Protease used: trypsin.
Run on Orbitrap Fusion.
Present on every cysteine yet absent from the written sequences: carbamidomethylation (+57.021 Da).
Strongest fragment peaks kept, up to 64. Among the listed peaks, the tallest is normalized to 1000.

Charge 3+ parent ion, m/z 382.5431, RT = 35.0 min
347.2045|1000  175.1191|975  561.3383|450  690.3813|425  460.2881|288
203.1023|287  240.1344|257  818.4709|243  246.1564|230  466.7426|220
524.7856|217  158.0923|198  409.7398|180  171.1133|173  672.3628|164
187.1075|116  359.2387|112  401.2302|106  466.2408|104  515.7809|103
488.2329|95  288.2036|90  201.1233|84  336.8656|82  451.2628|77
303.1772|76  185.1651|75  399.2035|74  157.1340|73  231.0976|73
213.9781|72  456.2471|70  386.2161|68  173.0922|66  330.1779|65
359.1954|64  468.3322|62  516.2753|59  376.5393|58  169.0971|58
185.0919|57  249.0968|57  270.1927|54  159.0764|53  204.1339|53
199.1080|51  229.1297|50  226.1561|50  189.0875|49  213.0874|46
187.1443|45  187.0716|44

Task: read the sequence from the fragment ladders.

The precursor ion (m/z 382.5431, charge 3+) has a neutral mass of 1144.607 Da.

Beginning at water plus a proton (19.018), read the y ions from the C-terminus:
y1 175.1191: +156.1013 = R
y2 246.1564: +71.0373 = A
y3 347.2045: +101.0481 = T
y4 460.2881: +113.0836 = L/I
y5 561.3383: +101.0502 = T
y6 690.3813: +129.0430 = E
y7 818.4709: +128.0896 = K
MH+ minus the last y ion: 327.14 = an open gap

The b-ion series, read from the N-terminus, with a start of 1.007 (one proton):
b2 199.1080: +198.1007 = perhaps P + T (order unknown)
b4 456.2471: +257.1391 = perhaps E + K, or R + T (order unknown)

The complement of y 818.4709 lies 129.04 from b 199.1080: E

So far the sequence reads {198.1007}EKETLTAR, with masses in place of the unread parts. I and L are not distinguished.

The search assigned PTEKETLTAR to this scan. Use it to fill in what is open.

The gap of 198.1007 is PT, calculated 198.100.
Total: 1144.609 Da calculated, 1144.607 Da from the precursor.

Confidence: 99%
What each peak is: 175.1191 -> y1 +R, 246.1564 -> y2 +A, 347.2045 -> y3 +T, 460.2881 -> y4 +L, 561.3383 -> y5 +T, 690.3813 -> y6 +E, 818.4709 -> y7 +K, 409.7398 -> y7++, 524.7856 -> y9++ +TE, 199.1080 -> b2 +PT, 456.2471 -> b4 +EK, 158.0923 -> y1-NH3, 229.1297 -> y2-NH3, 330.1779 -> y3-NH3, 672.3628 -> y6-H2O, 401.2302 -> y7-NH3++, 515.7809 -> y9-H2O++, 516.2753 -> y9-NH3++, 171.1133 -> a2, 376.5393 -> p-H2O+++, 173.0922 -> internal TA, 203.1023 -> internal TE-CO, 213.0874 -> internal TE-H2O, 231.0976 -> internal TE, 359.1954 -> internal TEK, 488.2329 -> internal TEKE